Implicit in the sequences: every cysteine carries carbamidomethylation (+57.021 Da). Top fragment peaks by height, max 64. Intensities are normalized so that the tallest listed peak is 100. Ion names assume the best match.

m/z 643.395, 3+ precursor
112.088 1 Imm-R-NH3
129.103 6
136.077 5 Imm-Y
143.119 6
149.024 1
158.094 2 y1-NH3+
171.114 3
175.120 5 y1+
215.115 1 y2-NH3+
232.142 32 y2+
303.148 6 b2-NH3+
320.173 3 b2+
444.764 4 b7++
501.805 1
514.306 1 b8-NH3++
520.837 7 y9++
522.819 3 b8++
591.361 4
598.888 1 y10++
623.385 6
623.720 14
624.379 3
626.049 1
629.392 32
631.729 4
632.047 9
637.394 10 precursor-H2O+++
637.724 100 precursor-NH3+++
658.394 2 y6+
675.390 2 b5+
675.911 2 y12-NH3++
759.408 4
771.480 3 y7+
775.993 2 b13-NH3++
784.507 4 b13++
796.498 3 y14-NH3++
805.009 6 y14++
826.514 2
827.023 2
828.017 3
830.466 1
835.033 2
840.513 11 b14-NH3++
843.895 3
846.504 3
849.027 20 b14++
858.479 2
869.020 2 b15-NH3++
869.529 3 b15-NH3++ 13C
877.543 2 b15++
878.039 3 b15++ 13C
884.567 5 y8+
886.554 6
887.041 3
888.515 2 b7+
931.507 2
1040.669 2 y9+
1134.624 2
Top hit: YRLKNGRRIILLAEGR
Confidence: secure
Elemental formula: C85H150N30O21 | Monoisotopic mass: 1927.1592 Da | Bonds covered: 10 of 15 | From protein: Adenosylhomocysteinase (AHCY, P23526) | Protein's organism: Homo sapiens | Measured neutral mass: 1927.163 Da

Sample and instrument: Organism(s): Homo sapiens. Digested with trypsin. Precursors were fragmented using HCD.